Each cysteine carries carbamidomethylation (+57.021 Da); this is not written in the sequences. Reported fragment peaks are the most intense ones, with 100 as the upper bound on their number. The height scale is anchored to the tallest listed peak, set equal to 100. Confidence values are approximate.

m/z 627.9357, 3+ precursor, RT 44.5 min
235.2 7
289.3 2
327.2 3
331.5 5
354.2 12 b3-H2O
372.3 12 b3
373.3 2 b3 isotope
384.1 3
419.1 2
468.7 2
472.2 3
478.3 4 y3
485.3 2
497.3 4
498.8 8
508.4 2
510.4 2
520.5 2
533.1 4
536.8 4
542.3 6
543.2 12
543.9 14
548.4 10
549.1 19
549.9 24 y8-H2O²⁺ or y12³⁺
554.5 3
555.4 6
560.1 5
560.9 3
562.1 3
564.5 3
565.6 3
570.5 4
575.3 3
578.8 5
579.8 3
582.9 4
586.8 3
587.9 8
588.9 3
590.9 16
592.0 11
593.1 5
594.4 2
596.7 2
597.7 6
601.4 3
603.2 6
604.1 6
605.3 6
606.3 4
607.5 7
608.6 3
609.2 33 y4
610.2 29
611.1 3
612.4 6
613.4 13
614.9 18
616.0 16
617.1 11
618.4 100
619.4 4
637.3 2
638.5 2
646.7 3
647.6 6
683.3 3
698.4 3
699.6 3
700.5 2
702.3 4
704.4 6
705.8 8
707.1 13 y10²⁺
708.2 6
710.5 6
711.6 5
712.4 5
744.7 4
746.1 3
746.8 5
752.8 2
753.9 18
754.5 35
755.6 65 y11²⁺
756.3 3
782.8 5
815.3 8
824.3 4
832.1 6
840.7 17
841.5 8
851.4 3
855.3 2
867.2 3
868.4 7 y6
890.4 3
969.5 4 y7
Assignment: AYHPHCFTCVMCHR[Label:13C(6)]
Confidence: confident, 99%
PTMs: a heavy SILAC label on R14
Chemical formula: C73[13C]6H114N26O20S4
Theoretical neutral mass: 1880.7787 Da
Mass error: +3.5 ppm
Intensity explained: 22%
Cleavages seen: 6 of 13
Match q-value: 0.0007
Protein: Lipoma-preferred partner homolog (Lpp, Q8BFW7)
Residues: 495-508
Organism: Mus musculus
Observed mass: 1880.785 Da
Stretches of unproven order: A1-H3, H5-F7, C9-V10, C12-R14

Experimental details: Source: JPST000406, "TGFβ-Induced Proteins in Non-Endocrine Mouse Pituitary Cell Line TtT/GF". The sample analysed here came from Mus musculus. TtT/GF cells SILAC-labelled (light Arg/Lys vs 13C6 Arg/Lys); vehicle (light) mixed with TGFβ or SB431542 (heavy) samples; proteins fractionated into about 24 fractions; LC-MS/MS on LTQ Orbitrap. Experimental condition: strain: TtT/GF; material: cultured cells; silac mix: vehicle (light) and SB431542 TGFβ receptor I inhibitor (heavy); fraction: fraction 23. Peptides were generated by digestion with trypsin. Acquisition instrument: LTQ Orbitrap. MS2 resolution: low (0.5 m/z tolerance).